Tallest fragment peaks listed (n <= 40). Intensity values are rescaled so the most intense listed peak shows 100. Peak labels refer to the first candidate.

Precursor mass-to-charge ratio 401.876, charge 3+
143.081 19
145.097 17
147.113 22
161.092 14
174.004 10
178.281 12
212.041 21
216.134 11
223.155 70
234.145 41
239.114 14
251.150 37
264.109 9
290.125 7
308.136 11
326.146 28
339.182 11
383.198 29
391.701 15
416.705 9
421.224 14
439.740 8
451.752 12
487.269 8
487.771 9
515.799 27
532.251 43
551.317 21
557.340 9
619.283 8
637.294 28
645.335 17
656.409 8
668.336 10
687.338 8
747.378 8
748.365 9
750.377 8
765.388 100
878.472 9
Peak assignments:
y1 +K	147.113
y2 +S	234.145
y5 +YRD	668.336
y6 +P	765.388
y6²⁺	383.198
y7 +I	878.472
y7²⁺	439.740
y8³⁺ +H	339.182
b3 +STH	326.146
y2-H2O	216.134
y6-H2O	747.378
y6-NH3	748.365
b3-H2O	308.136
b4-H2O	421.224
a2	161.092
int. HI-CO	223.155
int. TH	239.114
int. HI	251.150
int. PYRD	532.251
int. PYRDS	619.283
Candidate peptides: {"STHIPYRDSK": "99%"}
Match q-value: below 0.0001
Measured neutral mass: 1202.606 Da

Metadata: The study covers Homo sapiens and Mus musculus. Sample details: genotype: JMJD5 catalytically dead mutant. The protein sample was treated with trypsin for digestion. Which instrument and fragmentation? Orbitrap Fusion Lumos and HCD.